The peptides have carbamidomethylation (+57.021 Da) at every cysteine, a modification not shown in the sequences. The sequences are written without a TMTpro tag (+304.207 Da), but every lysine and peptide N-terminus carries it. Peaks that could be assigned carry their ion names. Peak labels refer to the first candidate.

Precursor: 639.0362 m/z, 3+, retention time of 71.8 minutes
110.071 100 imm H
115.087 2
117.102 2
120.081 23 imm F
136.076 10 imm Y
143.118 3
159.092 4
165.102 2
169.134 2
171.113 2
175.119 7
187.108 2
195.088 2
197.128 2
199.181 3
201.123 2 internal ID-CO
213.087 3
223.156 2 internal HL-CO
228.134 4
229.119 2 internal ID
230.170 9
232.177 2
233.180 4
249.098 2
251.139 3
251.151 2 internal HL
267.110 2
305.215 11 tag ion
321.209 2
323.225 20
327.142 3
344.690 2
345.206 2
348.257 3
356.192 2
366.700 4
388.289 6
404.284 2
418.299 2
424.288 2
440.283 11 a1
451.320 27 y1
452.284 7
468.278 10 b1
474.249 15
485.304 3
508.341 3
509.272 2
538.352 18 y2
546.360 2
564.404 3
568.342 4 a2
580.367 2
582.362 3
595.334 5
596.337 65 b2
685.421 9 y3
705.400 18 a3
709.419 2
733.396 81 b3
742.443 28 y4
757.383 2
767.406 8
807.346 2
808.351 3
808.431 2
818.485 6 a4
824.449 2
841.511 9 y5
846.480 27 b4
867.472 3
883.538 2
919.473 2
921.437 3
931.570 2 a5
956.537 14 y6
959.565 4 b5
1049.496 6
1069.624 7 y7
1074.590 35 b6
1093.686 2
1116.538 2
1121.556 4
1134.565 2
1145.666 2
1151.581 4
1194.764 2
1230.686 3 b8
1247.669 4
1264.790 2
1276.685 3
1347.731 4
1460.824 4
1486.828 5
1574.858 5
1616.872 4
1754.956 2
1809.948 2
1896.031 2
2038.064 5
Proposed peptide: YQHLIDVGFSK
Reliability: 0.99
Mods: only the fixed ones | Elemental formula: C77[13C]14H141N17[15N]4O23 | Calculated mass: 1914.0860 Da | Mass error: +0.4 ppm | Matched intensity: 68% | Bonds covered: 10 of 10 | Source protein: Cell division cycle 23 (Cdc23, A0A8I6AB31) | Neutral mass: 1914.087 Da | Residues the ladder does not order: none

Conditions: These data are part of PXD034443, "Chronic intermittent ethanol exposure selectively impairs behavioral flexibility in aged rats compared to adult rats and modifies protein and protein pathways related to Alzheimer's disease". Sampled organism(s): Rattus norvegicus. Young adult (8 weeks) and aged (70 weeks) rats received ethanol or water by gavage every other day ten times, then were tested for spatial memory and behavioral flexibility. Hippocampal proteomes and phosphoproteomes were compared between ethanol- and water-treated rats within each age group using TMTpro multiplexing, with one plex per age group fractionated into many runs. Conditions of this sample: material: hippocampus; time: young adult (8 weeks old at start); tmt mix: ethanol gavage and water gavage rats; fraction: 12. The digestion used trypsin. MS instrument: Q Exactive HF.